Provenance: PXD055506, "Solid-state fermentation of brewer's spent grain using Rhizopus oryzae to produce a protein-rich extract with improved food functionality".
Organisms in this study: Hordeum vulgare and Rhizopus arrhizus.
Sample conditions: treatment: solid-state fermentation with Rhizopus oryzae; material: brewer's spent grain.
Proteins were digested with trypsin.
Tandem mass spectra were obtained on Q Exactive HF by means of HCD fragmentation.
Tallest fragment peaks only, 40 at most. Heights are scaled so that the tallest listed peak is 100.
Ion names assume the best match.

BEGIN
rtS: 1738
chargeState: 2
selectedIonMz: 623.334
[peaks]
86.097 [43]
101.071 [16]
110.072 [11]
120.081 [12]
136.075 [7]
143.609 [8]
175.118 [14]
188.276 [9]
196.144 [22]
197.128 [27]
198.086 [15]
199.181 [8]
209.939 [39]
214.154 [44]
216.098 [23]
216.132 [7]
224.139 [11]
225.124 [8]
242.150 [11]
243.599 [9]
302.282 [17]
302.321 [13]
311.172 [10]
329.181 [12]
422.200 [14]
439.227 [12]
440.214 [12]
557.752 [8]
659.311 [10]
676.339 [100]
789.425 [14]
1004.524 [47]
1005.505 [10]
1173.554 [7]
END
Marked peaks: 86.10 [immonium L/I] | 101.07 [a1+] | 120.08 [immonium F] | 175.12 [y1+] | 198.09 [internal-SQ-H2O] | 214.15 [a2+] | 216.10 [internal-SQ] | 224.14 [b2-H2O+] | 225.12 [b2-NH3+] | 242.15 [b2+] | 311.17 [b3-H2O+] | 329.18 [b3+] | 439.23 [b4-H2O+] | 440.21 [b4-NH3+] | 659.31 [y5-NH3+] | 676.34 [y5+] | 789.43 [y6+] | 1004.52 [y8+]
Leading candidate: QLSQIPEQFR (confidence 99%)
Modifications: none | Chemical formula: C55H88N16O17 | Intensity explained: 66% | Backbone bonds with an ion: 5 of 9 | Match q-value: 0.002 | Taxon: Hordeum vulgare | Neutral mass: 1244.653 Da